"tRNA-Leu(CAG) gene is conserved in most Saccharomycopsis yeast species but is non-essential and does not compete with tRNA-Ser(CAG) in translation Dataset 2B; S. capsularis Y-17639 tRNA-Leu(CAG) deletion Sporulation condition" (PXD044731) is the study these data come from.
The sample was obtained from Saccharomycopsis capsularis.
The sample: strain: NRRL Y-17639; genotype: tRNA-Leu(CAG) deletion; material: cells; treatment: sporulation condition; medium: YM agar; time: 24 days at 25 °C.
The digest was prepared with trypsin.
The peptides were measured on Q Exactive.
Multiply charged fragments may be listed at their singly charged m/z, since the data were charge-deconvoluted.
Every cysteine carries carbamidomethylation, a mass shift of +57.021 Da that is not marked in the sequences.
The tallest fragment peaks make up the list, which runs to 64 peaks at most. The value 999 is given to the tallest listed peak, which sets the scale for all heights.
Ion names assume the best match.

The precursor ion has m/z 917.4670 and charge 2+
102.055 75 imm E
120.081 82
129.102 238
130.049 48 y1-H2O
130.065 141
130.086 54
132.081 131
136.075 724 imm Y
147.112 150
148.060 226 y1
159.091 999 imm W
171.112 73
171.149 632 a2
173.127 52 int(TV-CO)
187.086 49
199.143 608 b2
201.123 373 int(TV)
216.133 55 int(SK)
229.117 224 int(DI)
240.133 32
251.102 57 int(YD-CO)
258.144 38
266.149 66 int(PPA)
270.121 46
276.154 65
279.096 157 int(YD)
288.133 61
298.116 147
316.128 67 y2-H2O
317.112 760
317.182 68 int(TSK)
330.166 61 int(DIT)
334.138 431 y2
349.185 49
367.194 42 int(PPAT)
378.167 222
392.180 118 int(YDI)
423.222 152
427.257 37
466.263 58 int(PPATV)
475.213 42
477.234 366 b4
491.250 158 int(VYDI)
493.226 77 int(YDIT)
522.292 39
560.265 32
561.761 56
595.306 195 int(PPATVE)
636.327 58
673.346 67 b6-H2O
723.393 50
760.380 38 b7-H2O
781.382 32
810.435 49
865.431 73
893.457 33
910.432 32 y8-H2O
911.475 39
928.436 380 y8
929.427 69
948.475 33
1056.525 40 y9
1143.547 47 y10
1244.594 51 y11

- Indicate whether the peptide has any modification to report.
  No reportable modification.

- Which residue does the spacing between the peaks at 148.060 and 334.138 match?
  Observed 186.078, residue mass 186.079, matched to tryptophan (W).

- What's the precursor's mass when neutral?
  Multiplying (m/z − 1.00728) by 2 gives a neutral mass of 1832.919 Da.

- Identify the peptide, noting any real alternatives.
    VVYDITSKPPATVEWE - 99%

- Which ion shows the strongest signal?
  The peak at m/z 159.091 comes from imm W, that is, the immonium ion of tryptophan.

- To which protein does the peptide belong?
  GMP synthase [glutamine-hydrolyzing] (DASC09_029500, A0AAV5QM50, Saccharomycopsis crataegensis), residues 511 to 526.

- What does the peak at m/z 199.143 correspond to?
  The peak at m/z 199.143 is the ion b2, which here means the first 2 residues (VV), charge 1+.

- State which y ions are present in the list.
  y1, y2, y8, y9, y10 and y11.